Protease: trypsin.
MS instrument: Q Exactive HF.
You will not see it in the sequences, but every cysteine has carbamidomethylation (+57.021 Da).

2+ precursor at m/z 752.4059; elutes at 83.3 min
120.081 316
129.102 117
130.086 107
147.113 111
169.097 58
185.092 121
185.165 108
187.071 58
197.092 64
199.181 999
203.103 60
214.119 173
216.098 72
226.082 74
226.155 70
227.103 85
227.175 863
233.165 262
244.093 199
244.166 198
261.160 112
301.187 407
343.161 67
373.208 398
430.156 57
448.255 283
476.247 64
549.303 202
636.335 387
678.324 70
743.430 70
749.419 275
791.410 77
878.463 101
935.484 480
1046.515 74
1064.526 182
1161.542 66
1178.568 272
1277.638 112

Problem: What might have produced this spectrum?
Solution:
1. LLVNEGELSTFGPK - 99%

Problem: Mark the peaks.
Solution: 120.081 Imm-F | 129.102 y1-H2O | 130.086 y1-NH3 | 147.113 y1 | 187.071 int EG | 199.181 a2 | 214.119 int VN | 216.098 int NE-CO | 226.082 int NE-H2O | 226.155 y2-H2O | 227.175 b2 | 244.093 int NE | 244.166 y2 | 301.187 y3 | 343.161 int VNE | 430.156 int NEGE | 448.255 y4 | 549.303 y5 | 636.335 y6 | 749.419 y7 | 878.463 y8 | 935.484 y9 | 1046.515 y10-H2O | 1064.526 y10 | 1161.542 y11-NH3 | 1178.568 y11 | 1277.638 y12

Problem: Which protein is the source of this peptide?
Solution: Lipoprotein (sstD, O87828), residues 222 to 235; it is shared, with other genes numbering 5.